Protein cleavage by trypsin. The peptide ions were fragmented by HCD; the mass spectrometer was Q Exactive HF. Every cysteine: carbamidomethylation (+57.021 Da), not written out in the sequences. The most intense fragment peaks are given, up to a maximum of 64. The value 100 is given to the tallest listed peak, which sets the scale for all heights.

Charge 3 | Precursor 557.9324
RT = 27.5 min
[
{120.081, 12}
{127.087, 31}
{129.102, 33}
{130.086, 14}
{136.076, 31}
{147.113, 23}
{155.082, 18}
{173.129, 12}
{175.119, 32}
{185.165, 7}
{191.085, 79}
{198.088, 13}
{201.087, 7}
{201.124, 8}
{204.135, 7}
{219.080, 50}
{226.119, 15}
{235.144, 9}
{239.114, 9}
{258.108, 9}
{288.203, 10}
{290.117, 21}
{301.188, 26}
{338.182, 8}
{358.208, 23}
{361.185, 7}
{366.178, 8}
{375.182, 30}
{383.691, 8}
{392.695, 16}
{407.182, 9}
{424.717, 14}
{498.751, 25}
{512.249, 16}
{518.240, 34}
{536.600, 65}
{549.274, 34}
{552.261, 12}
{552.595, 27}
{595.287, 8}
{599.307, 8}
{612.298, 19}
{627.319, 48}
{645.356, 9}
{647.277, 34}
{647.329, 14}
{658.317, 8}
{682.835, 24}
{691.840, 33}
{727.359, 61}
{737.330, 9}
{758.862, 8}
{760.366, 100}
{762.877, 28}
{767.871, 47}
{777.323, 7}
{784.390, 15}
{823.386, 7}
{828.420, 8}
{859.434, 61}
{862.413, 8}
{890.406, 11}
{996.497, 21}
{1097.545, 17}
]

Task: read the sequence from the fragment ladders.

For the precursor at m/z 557.9324 in charge state 3+, the neutral mass is 1670.775 Da.

From the C-terminus, the y series, with water plus one proton (19.018) as its origin:
y1 147.113: +128.095 = K
y2 204.135: +57.022 = G
y3 301.188: +97.053 = P
y4 358.208: +57.020 = G
y5 518.240: +160.032 = C(+57.02)
y6 647.277: +129.037 = E
y7 760.366: +113.089 = L/I
y8 859.434: +99.068 = V
y9 996.497: +137.063 = H
y10 1097.545: +101.048 = T
The gap from the last y ion to the whole peptide (MH+) is 574.24, which corresponds to a gap, not read here

b series, N-terminal end first, starting from the mass of a proton (1.007):
b2 219.080: +218.073 = a gap consistent with A + M(+15.99), or M + S
b3 290.117: +71.037 = A

The complement of y 1097.545 lies 285.13 from b 290.117: a gap consistent with E + R, or V + W

Result: [gap 218.073]A[gap 285.13]THVLECGPGK, incomplete where a mass is shown. L stands for leucine or isoleucine, which have the same mass.

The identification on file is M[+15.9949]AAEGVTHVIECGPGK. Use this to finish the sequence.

Gap 218.073 -> M[+15.9949]A (218.073)
Gap 285.13 -> EGV (285.132)
Calculated mass 1670.776 Da; observed 1670.775 Da.

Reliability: high, 99%
Annotation: 129.102: y(1)-H2O; 130.086: y(1)-NH3; 147.113: y(1); 155.082: b(2)-CH4SO; 173.129: internal VT-CO; 191.085: a(2); 201.087: internal AE; 201.124: internal VT; 204.135: y(2); 219.080: b(2); 226.119: b(3)-CH4SO; 239.114: internal TH; 258.108: internal AEG; 290.117: b(3); 301.188: y(3); 338.182: internal VTH; 358.208: y(4); 407.182: b(8)(2+); 498.751: y(9)(2+); 518.240: y(5); 536.600: prec-CH4SO(3+); 549.274: y(10)(2+); 552.261: prec-NH3(3+); 612.298: b(7)-CH4SO; 627.319: y(12)(2+); 647.277: y(6); 682.835: y(13)-H2O(2+); 691.840: y(13)(2+); 727.359: y(14)(2+); 760.366: y(7); 762.877: y(15)(2+); 859.434: y(8); 996.497: y(9); 1097.545: y(10)